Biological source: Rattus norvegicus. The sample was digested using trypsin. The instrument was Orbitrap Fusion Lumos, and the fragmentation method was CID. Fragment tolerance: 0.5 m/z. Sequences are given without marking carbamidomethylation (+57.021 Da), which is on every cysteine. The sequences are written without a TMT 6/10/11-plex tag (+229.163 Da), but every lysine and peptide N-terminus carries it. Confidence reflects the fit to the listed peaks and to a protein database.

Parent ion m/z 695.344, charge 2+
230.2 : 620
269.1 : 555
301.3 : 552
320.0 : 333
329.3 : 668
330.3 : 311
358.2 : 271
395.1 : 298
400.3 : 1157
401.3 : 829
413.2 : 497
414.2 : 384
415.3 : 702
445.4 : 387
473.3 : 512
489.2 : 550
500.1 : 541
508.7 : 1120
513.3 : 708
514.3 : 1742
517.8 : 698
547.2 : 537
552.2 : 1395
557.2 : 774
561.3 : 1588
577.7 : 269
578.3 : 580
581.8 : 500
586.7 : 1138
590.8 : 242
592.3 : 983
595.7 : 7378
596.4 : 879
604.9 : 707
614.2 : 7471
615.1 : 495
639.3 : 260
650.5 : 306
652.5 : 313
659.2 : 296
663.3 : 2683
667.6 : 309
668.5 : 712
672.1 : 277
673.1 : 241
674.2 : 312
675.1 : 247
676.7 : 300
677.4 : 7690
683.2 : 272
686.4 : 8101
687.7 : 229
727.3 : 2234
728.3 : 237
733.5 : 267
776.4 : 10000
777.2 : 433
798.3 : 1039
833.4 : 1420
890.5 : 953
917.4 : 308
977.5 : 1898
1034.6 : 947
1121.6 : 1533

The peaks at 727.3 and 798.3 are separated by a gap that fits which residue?
The gap amounts to 71.0; the matching residue is alanine (A) at residue mass 71.0.

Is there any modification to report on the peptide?
No, none.

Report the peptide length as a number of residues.
Residues: 12.

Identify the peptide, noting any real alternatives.
* QSFAIGGSGSSY	0.99

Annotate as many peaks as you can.
- 269.1: y2
- 358.2: b1
- 395.1: y4-H2O
- 413.2: y4
- 500.1: y5
- 557.2: y6
- 592.3: b3
- 614.2: y7
- 615.1: y7 13C
- 663.3: b4
- 686.4: precursor-H2O²⁺
- 727.3: y8
- 728.3: y8 13C
- 776.4: b5
- 777.2: b5 13C
- 798.3: y9
- 833.4: b6
- 890.5: b7
- 977.5: b8
- 1034.6: b9
- 1121.6: b10

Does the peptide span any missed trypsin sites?
None.

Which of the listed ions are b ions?
b1, b3, b4, b5, b6, b7, b8, b9 and b10.

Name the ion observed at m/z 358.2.
m/z 358.2, ion b1, the first residue (Q), charge 1+.

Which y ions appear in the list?
y2, y4, y5, y6, y7, y8 and y9.